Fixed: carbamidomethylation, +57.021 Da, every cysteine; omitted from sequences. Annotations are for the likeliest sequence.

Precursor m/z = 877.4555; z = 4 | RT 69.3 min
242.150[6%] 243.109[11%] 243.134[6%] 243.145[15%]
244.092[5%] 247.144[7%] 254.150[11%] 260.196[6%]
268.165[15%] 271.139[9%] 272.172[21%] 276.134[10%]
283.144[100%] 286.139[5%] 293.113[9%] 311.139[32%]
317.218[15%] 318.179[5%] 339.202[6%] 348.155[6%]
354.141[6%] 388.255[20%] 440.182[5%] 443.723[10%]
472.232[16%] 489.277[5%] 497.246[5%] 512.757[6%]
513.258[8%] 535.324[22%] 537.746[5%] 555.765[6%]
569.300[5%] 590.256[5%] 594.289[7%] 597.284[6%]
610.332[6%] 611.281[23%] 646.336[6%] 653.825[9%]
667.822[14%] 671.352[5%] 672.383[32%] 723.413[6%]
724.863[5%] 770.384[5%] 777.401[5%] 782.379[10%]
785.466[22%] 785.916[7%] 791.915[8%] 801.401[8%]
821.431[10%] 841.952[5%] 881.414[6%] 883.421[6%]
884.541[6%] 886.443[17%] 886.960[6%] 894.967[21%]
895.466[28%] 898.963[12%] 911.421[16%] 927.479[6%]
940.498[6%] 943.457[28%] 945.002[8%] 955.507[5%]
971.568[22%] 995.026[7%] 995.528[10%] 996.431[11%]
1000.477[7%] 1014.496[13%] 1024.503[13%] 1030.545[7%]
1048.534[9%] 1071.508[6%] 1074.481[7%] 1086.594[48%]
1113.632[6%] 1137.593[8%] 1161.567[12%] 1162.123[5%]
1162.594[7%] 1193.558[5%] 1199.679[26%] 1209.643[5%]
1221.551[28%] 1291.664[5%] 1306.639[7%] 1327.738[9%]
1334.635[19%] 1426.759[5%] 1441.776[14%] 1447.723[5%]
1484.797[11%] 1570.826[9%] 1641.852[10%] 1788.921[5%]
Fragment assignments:
int. QI 242.150
int. NQ 243.109
int. EN 244.092
int. VF 247.144
y2 260.196
y5^2 268.165
int. FAG 276.134
a2 283.144
int. GDI 286.139
int. YE 293.113
b2 311.139
y3 317.218
int. VFA 318.179
int. PQI 339.202
int. FAE 348.155
y4 388.255
b3 440.182
int. RDPQ 497.246
y5 535.324
b10^2 611.281
b11^2 667.822
y6 672.383
y14-NH3^2 777.401
y7 785.466
y14^2 785.916
b14-H2O^2 801.401
y15^2 821.431
b7 881.414
y8 884.541
y16^2 894.967
y16^2 13C 895.466
y9 971.568
y18^2 995.026
y18^2 13C 995.528
b18-H2O^2 1024.503
y19^2 1030.545
y10 1086.594
a10 1193.558
y11 1199.679
b10 1221.551
a11 1306.639
y12 1327.738
b11 1334.635
y13 1441.776
b12 1447.723
y14 1570.826
y15 1641.852
y16 1788.921
Interpretation: FYEGDIRDPQILATVFAENQIDSVIHFAGLK (very strong)
PTMs: none | Molecular formula: C161H244N40O48 | Mass error: +1.3 ppm | Matched intensity: 62% | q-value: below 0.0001 | Order not shown by the fragments: F1-Y2, G4-R7, D8-Q10, T14-V15, L30-K31

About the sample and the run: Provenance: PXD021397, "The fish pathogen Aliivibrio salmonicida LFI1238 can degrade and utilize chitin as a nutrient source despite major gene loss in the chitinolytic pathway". Sample: Aliivibrio salmonicida LFI1238. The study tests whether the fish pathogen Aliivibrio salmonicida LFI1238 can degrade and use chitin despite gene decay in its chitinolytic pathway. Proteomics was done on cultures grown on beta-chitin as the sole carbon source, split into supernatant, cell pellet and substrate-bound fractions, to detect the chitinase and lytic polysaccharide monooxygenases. Sample conditions: strain: LFI1238; medium: minimal medium with 1% beta-chitin as sole carbon source; time: mid-exponential phase. The sample was digested using trypsin. Acquisition details: instrument Q Exactive, fragmentation HCD.